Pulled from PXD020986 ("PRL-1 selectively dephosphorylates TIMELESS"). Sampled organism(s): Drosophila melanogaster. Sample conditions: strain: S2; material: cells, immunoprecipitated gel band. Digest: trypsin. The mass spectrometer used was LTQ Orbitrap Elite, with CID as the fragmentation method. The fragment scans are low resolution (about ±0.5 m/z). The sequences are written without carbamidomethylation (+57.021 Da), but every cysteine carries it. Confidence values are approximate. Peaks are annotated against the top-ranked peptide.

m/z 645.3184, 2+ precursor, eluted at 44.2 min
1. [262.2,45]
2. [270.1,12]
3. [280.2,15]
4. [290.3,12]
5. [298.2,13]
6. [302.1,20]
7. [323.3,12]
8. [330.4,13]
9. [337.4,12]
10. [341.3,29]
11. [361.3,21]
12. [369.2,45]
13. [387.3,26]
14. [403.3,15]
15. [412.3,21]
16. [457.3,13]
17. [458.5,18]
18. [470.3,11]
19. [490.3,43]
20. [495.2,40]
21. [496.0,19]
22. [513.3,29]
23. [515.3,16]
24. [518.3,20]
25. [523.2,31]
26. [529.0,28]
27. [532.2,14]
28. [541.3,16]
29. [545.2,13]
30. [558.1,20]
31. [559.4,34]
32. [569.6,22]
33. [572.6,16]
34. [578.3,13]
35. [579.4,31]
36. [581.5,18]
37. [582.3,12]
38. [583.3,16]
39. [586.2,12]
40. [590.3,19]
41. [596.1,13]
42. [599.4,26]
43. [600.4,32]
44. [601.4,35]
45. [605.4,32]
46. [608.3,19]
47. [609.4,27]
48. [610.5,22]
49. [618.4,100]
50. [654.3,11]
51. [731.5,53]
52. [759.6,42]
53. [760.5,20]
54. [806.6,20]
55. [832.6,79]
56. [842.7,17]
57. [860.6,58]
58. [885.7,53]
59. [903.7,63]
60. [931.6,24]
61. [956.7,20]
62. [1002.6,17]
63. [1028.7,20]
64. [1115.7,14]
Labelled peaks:
y2: 262.2
b3-H2O: 298.2
y3: 361.3
b4-H2O: 369.2
b4: 387.3
y4: 490.3
b6-H2O: 541.3
b6: 559.4
y5-H2O: 600.4
y5-NH3: 601.4
y5: 618.4
y6: 731.5
y7: 832.6
y8: 903.7
b10: 1028.7
b11: 1115.7
Peptide call: (fo)-EGTAATLQEVSR (about even); alternatively EGTAAT(fo)LQEVSR (less likely); alternatively EGT(fo)AATLQEVSR (less likely)
Measured neutral mass: 1288.622 Da